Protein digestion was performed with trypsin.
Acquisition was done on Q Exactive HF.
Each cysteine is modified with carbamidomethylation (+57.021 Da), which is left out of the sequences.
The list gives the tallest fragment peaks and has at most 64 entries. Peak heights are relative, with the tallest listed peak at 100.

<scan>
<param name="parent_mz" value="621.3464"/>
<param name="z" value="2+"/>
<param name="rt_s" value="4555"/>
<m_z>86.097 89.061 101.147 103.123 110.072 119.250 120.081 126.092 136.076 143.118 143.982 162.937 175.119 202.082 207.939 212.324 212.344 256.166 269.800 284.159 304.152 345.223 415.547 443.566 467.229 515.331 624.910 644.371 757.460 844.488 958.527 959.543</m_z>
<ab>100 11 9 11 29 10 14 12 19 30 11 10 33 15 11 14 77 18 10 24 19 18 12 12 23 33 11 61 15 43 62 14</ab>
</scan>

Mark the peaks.
175.12 [y_1]; 345.22 [y_2]; 515.33 [y_4]; 644.37 [y_5]; 757.46 [y_6]; 844.49 [y_7]; 958.53 [y_8]; 284.16 [b_3]; 467.23 [b_5-H2O]; 256.17 [a_3]; 202.08 [int. NS]; 86.10 [imm(L/I)]; 126.09 [imm(K(ac)-NH3)]; 143.12 [imm(K(ac))]

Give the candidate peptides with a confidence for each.
(+42.01)-AGLNSLEAVK(+42.01)R - firm, 99%

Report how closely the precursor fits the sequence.
The calculated m/z equals 621.3461; accordingly, the error equals +0.6 ppm.

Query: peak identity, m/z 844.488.
The peak at m/z 844.488 is assigned to y_7, which represents the last 7 residues (SLEAVKR), charge 1+.

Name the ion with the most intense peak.
Peak at m/z 86.097, assigned imm(L/I): the immonium ion of leucine or isoleucine.

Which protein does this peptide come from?
Tropomyosin alpha-4 chain (TPM4, P67936), residues 2 to 12.